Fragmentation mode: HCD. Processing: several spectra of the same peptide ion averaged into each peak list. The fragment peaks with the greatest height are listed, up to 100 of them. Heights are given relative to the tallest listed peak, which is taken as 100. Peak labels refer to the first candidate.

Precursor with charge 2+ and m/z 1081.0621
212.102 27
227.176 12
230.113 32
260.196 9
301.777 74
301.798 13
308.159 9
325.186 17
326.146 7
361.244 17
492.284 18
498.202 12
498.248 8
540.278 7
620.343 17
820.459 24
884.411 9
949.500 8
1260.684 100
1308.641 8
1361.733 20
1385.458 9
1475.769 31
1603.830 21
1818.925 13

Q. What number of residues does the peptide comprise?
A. 19 amino acid residues.

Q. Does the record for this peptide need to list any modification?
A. No.

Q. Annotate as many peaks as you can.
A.
260.196,y2 +LK
361.244,y3 +T
492.284,y4 +M
620.343,y5 +Q
820.459,y7 +SL
949.500,y8 +E
1260.684,y11 +PTL
1361.733,y12 +T
1475.769,y13 +N
1603.830,y14 +Q
1818.925,y16 +SQ
230.113,b2 +QT
212.102,b2-H2O
325.186,b3-H2O
540.278,b5-H2O
884.411,b8-NH3

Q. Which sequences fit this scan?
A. QTLSQQNTPTLESLQMTLK
Match probability: 99%